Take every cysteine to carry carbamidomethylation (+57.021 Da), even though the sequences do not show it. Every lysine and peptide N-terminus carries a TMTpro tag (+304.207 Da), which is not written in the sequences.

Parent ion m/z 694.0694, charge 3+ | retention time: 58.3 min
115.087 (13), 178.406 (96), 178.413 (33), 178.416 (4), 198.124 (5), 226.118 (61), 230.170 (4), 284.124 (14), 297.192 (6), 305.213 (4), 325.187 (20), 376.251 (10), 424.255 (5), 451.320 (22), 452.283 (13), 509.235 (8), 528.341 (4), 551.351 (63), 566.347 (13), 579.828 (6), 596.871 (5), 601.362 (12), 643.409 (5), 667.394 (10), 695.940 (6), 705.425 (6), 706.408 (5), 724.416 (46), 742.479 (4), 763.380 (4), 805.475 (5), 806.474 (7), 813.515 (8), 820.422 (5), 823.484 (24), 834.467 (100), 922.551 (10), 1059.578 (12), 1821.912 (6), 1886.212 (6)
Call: FVPGEPQVVVGTDK (prob. 99%)
Calculated monoisotopic mass: 2079.1861 Da
Precursor mass error: +0.1 ppm
Backbone bonds with an ion: 11 of 13
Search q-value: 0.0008
Source protein: Chromosome-associated kinesin KIF4A (KIF4A, O95239)
Residues: 34-47
Taxon: Homo sapiens
Cleavage: one end was not made by the enzyme
Order taken from the database: P3-G4, P6-Q7
Explained peaks: 834.467 -> b5 | 551.351 -> b2 | 226.118 -> int PQ | 724.416 -> y4 | 823.484 -> y5 | 451.320 -> y1 | 325.187 -> int PQV | 284.124 -> int PGE | 452.283 -> b1 | 566.347 -> y2 | 1059.578 -> b7 | 667.394 -> y3 | 922.551 -> y6 | 509.235 -> int PGEPQ | 806.474 -> a5 | 705.425 -> b4 | 424.255 -> int PQVV | 706.408 -> y4-H2O | 805.475 -> y5-H2O | 198.124 -> int PQ-CO | 305.213 -> intact tag

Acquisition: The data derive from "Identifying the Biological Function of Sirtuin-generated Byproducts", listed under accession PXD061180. Taxon: Homo sapiens. Experimental condition: strain: HCT116; material: cell lysate; extract: soluble fraction after 48-58 °C heat gradient; multiplexed treatments: water control, O-acetyl-ADP-ribose, ADP-ribose, nicotinamide, NAD, AMP (1 mM each). Proteins were subjected to digestion with trypsin. Precursors were fragmented using HCD; instrument: Orbitrap Fusion Lumos.